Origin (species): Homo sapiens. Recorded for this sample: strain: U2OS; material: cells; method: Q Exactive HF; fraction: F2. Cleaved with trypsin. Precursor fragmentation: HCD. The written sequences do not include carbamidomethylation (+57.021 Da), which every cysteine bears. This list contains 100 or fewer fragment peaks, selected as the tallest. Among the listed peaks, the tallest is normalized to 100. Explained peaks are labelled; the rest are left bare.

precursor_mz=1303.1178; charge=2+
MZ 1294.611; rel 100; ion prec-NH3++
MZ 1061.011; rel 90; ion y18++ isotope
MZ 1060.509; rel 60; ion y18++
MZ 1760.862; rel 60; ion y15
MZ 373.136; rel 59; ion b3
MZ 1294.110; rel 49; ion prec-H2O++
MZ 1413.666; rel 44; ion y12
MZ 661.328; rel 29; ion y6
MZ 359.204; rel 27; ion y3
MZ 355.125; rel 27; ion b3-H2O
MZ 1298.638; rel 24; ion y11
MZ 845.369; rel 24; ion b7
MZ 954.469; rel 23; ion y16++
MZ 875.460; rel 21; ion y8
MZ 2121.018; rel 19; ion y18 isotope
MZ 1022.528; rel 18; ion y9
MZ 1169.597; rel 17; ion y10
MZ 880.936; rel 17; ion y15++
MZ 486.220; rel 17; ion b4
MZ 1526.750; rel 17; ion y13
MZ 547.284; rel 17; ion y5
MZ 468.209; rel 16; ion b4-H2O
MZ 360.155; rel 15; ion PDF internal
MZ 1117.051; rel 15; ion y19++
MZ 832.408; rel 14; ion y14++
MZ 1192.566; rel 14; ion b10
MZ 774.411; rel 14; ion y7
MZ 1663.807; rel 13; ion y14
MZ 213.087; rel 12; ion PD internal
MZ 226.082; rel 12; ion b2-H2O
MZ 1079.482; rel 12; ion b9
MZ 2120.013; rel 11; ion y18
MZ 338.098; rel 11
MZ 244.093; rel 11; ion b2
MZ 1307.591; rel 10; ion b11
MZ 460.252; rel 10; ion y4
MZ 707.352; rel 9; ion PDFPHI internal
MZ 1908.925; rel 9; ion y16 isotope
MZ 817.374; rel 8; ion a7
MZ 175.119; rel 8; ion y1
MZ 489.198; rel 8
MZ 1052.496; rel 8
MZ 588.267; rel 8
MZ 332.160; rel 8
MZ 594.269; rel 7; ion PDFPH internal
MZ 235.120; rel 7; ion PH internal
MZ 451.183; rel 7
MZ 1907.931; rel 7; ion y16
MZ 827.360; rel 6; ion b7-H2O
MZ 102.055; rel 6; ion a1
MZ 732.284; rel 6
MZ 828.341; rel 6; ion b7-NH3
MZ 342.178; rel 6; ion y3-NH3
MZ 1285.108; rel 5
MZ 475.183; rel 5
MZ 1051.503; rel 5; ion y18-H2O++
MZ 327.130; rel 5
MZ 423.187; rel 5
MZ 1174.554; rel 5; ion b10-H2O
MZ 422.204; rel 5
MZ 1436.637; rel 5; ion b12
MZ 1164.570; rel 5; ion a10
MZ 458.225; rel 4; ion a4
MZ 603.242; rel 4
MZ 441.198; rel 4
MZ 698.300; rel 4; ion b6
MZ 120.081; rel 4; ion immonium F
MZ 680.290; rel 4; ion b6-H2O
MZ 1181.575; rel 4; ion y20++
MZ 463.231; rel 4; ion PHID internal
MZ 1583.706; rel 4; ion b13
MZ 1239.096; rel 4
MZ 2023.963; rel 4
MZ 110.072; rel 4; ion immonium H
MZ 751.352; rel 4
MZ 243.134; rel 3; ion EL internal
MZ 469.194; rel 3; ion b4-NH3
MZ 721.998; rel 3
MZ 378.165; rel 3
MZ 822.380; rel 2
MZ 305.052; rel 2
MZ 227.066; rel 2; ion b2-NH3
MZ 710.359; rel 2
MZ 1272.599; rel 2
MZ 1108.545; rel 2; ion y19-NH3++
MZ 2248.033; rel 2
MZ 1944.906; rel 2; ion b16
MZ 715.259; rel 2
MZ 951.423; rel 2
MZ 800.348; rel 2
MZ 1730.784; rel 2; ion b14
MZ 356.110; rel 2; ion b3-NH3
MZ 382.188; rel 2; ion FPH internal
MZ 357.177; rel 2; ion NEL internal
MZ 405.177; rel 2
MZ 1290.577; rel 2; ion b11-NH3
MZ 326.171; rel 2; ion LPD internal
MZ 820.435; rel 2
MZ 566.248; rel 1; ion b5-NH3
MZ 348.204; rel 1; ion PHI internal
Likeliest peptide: ENELPDFPHIDEFFTLNSTPSR
Confidence in the match: very strong, 99%
Elemental formula: C117H169N29O39 | Precursor mass error: +3.0 ppm | Matched intensity: 90% | Cleavages seen: 18 of 21 | Protein match: Myb/SANT-like DNA-binding domain-containing protein 4 (MSANTD4, Q8NCY6) | Species: Homo sapiens | Measured neutral mass: 2604.221 Da | Order not shown by the fragments: E1-N2, P5-D6, P20-S21